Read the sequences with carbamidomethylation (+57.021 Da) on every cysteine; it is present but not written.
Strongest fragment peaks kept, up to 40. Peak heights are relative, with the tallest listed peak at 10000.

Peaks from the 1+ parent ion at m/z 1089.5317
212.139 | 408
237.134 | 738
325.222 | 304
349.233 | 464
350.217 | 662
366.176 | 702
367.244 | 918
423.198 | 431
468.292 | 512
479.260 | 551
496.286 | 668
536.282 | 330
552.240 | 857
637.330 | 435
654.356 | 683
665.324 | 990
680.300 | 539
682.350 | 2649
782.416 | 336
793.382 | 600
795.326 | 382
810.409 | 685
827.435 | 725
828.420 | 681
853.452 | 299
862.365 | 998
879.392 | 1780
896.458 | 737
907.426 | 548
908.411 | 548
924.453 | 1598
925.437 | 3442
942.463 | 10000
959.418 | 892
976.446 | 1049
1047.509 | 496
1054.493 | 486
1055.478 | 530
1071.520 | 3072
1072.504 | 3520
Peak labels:
y7 879.39
y8 976.45
b3 367.24
b4 496.29
b6 682.35
b7 810.41
b8 924.45
y7-NH3 862.37
y8-NH3 959.42
b4-NH3 479.26
b5-NH3 536.28
b6-NH3 665.32
b7-NH3 793.38
b8-NH3 907.43
a4 468.29
a6 654.36
a7 782.42
a8 896.46
parent-H2O 1071.52
parent-NH3 1072.50
Peptide candidates:
- LPREGEQNF, very high
PTMs: none | Elemental formula: C47H72N14O16 | Calculated monoisotopic mass: 1088.5251 Da | Cleavages seen: 7 of 8 | Order not shown by the fragments: G5-E6

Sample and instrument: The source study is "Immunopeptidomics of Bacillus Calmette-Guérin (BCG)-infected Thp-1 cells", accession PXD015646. Conditions of this sample: organism: Homo sapiens infected with Mycobacterium bovis BCG; strain: THP-1; material: macrophage-like cells (PMA-differentiated); treatment: infection with BCG-GFP; extract: HLA class I-bound peptides (W6/32 immunoprecipitation); fraction: pooled even HPLC fractions. No protease digestion was performed before the peptides were measured. Data acquired on Orbitrap Fusion Lumos.